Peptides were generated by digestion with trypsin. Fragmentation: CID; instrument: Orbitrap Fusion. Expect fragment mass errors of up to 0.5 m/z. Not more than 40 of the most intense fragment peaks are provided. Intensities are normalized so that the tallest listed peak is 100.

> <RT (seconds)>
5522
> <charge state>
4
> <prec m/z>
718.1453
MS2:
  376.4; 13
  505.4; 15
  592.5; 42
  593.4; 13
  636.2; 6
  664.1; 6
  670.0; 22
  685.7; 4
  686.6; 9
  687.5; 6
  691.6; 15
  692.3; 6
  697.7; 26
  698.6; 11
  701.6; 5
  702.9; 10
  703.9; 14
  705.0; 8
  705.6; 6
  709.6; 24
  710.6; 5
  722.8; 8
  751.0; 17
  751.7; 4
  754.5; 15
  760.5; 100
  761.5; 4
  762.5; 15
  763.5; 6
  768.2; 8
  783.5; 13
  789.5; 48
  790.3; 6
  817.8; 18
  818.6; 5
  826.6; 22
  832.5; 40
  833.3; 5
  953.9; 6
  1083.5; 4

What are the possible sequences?
(+229.16)-SVFQGHVTHQALVGTNTTGISEK(+229.16) (confidence 99%)

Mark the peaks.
{"376.4": "y_1+", "505.4": "y_2+", "592.5": "y_3+", "593.4": "y_3+ isotope", "670.0": "b_17+++", "705.6": "y_4+", "751.7": "y_13-H2O++", "760.5": "y_13++", "762.5": "y_5+", "763.5": "y_5+ isotope", "768.2": "b_12++", "789.5": "b_21+++", "817.8": "b_13++", "832.5": "b_22+++", "953.9": "b_16++"}